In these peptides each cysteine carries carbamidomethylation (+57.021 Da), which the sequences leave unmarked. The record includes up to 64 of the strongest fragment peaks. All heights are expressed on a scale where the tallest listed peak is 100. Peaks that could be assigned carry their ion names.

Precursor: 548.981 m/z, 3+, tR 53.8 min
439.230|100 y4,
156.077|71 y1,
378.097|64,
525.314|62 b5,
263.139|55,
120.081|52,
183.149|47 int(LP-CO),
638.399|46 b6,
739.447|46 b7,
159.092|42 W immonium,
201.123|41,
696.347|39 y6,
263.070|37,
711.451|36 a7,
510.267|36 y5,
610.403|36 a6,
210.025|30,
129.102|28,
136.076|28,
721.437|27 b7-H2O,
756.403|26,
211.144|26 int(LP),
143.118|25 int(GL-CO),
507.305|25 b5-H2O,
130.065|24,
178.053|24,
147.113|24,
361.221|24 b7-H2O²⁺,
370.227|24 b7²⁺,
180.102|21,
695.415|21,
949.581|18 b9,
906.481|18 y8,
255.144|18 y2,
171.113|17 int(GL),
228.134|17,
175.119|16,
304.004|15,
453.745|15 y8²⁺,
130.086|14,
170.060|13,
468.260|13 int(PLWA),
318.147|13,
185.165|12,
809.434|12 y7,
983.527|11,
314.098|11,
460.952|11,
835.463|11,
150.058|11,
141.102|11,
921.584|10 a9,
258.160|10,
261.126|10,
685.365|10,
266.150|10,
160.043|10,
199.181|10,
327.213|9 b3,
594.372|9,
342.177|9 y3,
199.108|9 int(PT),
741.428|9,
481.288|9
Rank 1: RGLPTITPLWAPSVH, probability 99%
Modified residues: none; Monoisotopic mass: 1643.9148 Da; Cleavages seen: 11 of 14; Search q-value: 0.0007; Protein match: Astacin-like metalloendopeptidase (ASTL, Q6HA08); Protein positions: 246-260; Neutral mass: 1643.921 Da; Cleavage: one end was not made by the enzyme

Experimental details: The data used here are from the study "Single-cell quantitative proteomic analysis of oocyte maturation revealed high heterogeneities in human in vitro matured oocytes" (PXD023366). The specimen is from Homo sapiens. Sample details: material: oocyte (single cell); time: metaphase II; treatment: in vitro maturation. Protease used: trypsin. Instrument = Q Exactive HF; fragmentation = HCD.